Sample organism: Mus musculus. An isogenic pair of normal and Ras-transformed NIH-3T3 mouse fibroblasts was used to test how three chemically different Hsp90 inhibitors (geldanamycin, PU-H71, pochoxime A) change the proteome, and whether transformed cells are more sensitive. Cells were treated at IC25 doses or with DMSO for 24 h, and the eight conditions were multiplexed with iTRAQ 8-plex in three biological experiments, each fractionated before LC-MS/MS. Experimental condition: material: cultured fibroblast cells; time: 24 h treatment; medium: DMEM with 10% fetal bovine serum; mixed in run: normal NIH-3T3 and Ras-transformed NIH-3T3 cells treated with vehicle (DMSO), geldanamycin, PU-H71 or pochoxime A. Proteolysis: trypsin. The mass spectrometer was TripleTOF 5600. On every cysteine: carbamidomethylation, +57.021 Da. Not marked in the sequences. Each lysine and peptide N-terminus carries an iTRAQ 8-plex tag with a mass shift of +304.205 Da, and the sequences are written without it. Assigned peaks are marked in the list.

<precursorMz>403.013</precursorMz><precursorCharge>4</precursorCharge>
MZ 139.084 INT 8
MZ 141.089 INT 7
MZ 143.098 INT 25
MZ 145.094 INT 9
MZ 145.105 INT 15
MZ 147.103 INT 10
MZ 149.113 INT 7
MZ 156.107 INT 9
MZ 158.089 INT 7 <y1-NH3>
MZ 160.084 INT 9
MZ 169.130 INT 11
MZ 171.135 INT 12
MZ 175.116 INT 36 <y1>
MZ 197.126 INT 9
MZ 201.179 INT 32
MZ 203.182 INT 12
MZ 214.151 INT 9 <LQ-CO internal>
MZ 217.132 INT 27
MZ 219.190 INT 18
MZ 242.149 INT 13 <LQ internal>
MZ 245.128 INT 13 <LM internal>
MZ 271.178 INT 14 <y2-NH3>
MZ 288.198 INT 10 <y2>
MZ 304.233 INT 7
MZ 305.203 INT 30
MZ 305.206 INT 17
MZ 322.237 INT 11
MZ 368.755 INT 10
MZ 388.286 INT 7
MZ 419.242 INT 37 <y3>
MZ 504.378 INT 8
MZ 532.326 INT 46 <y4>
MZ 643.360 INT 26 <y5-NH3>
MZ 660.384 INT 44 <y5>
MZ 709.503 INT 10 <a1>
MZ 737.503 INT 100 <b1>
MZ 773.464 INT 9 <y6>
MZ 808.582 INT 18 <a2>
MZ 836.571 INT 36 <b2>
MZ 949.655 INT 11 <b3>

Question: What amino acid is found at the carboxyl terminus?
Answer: R = arginine.

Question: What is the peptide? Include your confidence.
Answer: KVLQLMLR (high)